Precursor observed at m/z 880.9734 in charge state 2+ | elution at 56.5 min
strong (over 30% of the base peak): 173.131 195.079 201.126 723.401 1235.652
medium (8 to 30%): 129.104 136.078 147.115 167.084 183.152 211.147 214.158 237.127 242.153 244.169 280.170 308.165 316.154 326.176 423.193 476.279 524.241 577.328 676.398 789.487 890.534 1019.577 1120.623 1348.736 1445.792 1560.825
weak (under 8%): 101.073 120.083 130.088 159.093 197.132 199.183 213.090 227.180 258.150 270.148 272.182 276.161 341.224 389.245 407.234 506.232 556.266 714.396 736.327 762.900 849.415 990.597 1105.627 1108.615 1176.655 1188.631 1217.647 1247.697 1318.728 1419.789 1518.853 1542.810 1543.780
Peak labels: 147.115 y1 +K; 276.161 y2 +E; 389.245 y3 +I; 476.279 y4 +S; 577.328 y5 +T; 676.398 y6 +V; 789.487 y7 +L; 890.534 y8 +T; 1019.577 y9 +E; 1120.623 y10 +T; 1235.652 y11 +D; 1348.736 y12 +I; 1445.792 y13 +P; 723.401 y13²⁺; 1560.825 y14 +S(fo); 201.126 b2 +TV; 316.154 b3 +S(fo); 129.104 y1-H2O; 130.088 y1-NH3; 258.150 y2-H2O; 1217.647 y11-H2O; 714.396 y13-H2O²⁺; 1542.810 y14-H2O; 173.131 a2; 183.152 int PI-CO; 195.079 int S(fo)P-H2O; 211.147 int PI; 213.090 int S(fo)P; 308.165 int S(fo)PI-H2O; 326.176 int S(fo)PI; 556.266 int PIDTE
Proposed peptides:
- TVS(fo)PIDTETLVTSIEK	0.90
PTMs: formylation on S3
Formula: C76H129N17O30
Theoretical neutral mass: 1759.9091 Da
Mass error: +13.1 ppm
Organism: Brochothrix thermosphacta
Measured neutral mass: 1759.932 Da
Residues whose order the peaks leave open: T1-V2

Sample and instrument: Experimental condition: material: bacterial cells; medium: meat simulation medium; time: exponential growth phase. Enzyme used for proteolysis: trypsin. Spectra were acquired by HCD fragmentation; the instrument was Q Exactive HF-X.